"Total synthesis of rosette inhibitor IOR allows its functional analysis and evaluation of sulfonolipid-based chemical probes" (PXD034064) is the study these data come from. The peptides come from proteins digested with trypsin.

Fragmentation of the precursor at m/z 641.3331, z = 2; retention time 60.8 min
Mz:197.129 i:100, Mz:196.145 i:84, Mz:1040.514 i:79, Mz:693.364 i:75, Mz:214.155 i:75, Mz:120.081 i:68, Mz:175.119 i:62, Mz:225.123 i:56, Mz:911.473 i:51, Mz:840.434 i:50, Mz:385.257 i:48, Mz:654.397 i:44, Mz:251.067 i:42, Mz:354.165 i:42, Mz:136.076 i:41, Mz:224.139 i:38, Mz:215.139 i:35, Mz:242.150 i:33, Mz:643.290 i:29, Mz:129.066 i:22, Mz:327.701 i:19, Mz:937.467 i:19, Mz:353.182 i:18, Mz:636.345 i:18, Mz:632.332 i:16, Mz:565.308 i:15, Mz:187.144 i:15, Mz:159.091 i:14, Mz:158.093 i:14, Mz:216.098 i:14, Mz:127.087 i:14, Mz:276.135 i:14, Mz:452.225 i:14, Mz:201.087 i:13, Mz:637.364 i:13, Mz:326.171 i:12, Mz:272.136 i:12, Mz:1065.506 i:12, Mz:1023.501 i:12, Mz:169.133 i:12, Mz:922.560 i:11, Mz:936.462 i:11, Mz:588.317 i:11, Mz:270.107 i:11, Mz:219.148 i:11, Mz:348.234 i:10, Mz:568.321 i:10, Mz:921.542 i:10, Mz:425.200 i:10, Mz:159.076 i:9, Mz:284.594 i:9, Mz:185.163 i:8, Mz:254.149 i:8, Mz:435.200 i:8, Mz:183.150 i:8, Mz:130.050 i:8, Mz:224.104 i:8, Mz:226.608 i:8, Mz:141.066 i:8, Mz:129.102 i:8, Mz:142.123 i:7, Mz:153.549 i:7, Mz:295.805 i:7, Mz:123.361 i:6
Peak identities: 175.119 [y1+ +R]; 452.225 [y3+ +YN]; 565.308 [y4+ +L]; 636.345 [y5+ +A]; 693.364 [y6+ +G]; 840.434 [y7+ +F]; 911.473 [y8+ +A]; 1040.514 [y9+ +E]; 242.150 [b2+ +QI]; 158.093 [y1-NH3+]; 272.136 [y2-NH3+]; 435.200 [y3-NH3+]; 224.139 [b2-H2O+]; 225.123 [b2-NH3+]; 353.182 [b3-H2O+]; 354.165 [b3-NH3+]; 425.200 [b4-NH3+]; 214.155 [a2+]; 632.332 [parent-H2O++]; 129.066 [int GA]; 201.087 [int EA]; 276.135 [int AFG]; 120.081 [immonium F]; 136.076 [immonium Y]
Ranking: {"QIEAFGALYNR": "99%"}
PTMs: none; Precursor error: +0.2 ppm; Bonds covered: 8 of 10; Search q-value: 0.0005; Observed mass: 1280.652 Da